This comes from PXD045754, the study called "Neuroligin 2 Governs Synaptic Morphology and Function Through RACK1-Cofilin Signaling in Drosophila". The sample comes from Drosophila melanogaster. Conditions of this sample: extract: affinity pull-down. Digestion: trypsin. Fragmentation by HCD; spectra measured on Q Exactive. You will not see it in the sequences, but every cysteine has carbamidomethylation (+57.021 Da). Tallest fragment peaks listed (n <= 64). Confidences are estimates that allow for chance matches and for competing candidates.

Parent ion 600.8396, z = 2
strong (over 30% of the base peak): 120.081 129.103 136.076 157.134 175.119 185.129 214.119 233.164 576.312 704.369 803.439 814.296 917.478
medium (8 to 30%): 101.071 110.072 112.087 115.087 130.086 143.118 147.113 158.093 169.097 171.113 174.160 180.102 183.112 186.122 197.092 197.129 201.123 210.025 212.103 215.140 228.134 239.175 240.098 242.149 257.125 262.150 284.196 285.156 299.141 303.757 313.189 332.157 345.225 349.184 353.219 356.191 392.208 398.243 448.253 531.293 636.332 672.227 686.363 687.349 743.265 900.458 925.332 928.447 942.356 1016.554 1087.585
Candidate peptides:
1) IAVNVQQVSSR [near certain, 99%]
PTMs: none
Molecular formula: C50H89N17O17
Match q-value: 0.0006
Taxon: Drosophila melanogaster
Observed mass: 1199.665 Da
Residues whose order the peaks leave open: none
Assigned peaks: b2 185.129; y6 704.369; y8 917.478; y1 175.119; a2 157.134; VN internal 214.119; y7 803.439; y5 576.312; imm(Q) 101.071; y9 1016.554; y3 349.184; VN-CO internal 186.122; AV-CO internal 143.118; y4 448.253; QQ internal 257.125; y10 1087.585; AV internal 171.113; y6-NH3 687.349; AVN internal 285.156; y1-NH3 158.093; VNV internal 313.189; y8-NH3 900.458; VQ internal 228.134; b3 284.196; y2 262.150; VQQ internal 356.191; y3-NH3 332.157; y6-H2O 686.363; imm(R-NH3) 112.087; b4 398.243